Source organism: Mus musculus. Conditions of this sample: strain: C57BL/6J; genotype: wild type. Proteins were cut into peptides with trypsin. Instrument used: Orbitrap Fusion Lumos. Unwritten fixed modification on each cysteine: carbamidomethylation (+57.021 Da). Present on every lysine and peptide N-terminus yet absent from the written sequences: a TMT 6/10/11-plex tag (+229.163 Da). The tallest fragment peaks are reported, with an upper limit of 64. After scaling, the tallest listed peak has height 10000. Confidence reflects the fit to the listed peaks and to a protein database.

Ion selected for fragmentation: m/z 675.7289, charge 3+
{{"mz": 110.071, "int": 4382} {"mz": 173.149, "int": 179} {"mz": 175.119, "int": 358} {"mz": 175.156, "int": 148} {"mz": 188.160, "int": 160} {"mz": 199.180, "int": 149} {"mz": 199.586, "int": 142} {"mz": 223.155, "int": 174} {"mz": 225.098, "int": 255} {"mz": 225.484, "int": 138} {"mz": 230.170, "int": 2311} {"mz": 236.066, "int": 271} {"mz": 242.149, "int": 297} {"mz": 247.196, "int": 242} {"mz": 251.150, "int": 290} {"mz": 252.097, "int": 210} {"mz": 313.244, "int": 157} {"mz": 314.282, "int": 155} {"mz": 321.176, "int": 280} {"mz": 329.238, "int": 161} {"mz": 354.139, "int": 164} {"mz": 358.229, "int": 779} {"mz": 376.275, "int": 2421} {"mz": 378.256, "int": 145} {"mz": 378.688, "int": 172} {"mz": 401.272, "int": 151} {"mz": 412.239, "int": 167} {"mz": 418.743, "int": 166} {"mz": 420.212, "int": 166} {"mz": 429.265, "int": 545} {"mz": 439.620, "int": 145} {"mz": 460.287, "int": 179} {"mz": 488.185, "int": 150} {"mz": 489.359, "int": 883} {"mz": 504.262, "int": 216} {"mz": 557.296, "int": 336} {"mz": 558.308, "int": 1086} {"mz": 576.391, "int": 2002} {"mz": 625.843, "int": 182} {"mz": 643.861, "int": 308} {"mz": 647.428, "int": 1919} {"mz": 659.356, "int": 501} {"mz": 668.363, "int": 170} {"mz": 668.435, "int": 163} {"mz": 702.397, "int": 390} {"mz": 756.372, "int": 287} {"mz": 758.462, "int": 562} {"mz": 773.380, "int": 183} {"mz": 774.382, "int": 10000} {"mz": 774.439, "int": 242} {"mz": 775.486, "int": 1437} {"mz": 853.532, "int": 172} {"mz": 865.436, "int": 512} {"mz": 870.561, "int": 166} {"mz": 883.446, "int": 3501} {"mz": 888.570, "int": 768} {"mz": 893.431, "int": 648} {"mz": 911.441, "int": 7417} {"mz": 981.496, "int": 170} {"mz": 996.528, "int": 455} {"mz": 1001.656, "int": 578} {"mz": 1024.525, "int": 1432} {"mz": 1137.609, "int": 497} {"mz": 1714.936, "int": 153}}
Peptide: QAETDHLLLQASLK
Confidence: confident
Could also be: none found
Modified residues: only the fixed ones | Mass error: -1.1 ppm | Explained intensity: 86% | Bonds covered: 13 of 13 | Protein's organism: Mus musculus | Precursor neutral mass: 2024.165 Da | Order taken from the database: none
Labelled peaks: 774.382 -> b5, 911.441 -> b6, 110.071 -> Imm-H, 883.446 -> a6, 376.275 -> y1, 230.170 -> cleaved tag, 576.391 -> y3, 647.428 -> y4, 775.486 -> y5, 1024.525 -> b7, 558.308 -> b3, 489.359 -> y2, 358.229 -> b1, 888.570 -> y6, 893.431 -> b6-H2O, 1001.656 -> y7, 758.462 -> y5-NH3, 429.265 -> b2, 659.356 -> b4, 1137.609 -> b8, 996.528 -> a7, 242.149 -> LQ internal, 251.150 -> HL internal, 756.372 -> b5-H2O, 223.155 -> HL-CO internal, 412.239 -> b2-NH3, 870.561 -> y6-H2O, 354.139 -> TDH internal, 401.272 -> a2